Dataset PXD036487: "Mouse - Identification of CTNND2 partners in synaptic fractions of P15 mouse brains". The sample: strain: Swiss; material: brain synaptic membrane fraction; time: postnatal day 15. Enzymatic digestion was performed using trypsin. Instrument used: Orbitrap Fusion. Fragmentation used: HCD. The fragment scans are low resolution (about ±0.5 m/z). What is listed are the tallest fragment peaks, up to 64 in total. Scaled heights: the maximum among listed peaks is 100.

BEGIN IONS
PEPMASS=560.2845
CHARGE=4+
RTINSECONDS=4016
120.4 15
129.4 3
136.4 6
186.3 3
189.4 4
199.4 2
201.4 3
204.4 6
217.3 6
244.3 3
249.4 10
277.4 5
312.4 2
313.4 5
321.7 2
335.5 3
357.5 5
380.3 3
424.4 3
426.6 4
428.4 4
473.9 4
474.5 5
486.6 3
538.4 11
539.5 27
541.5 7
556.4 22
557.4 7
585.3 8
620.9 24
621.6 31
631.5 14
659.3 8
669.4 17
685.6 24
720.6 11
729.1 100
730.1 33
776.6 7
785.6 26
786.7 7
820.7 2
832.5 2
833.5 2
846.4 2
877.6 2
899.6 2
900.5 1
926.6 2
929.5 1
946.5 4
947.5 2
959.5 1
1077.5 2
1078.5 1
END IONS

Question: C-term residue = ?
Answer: Lysine (K)

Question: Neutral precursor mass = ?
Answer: 2237.109 Da, which is the difference m/z − 1.00728 multiplied by 4.

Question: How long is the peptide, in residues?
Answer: The peptide is 19 residues long.

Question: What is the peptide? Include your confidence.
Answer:
- QALQDLLSEYMNNTGRKEK	99%

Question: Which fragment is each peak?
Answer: 729.1 (y12^2); 539.5 (y9^2); 785.6 (y13^2); 620.9 (y10^2); 685.6 (y11^2); 556.4 (b5); 669.4 (b6); 538.4 (b5-18); 557.4 (b5 M+1); 473.9 (y8^2); 946.5 (y8); 832.5 (y7); 947.5 (y8 M+1); 1077.5 (y9); 1078.5 (y9 M+1)

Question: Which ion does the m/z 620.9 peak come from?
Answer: The ion observed at m/z 620.9 is y10^2. It represents the last 10 residues (YMNNTGRKEK), charge 2+.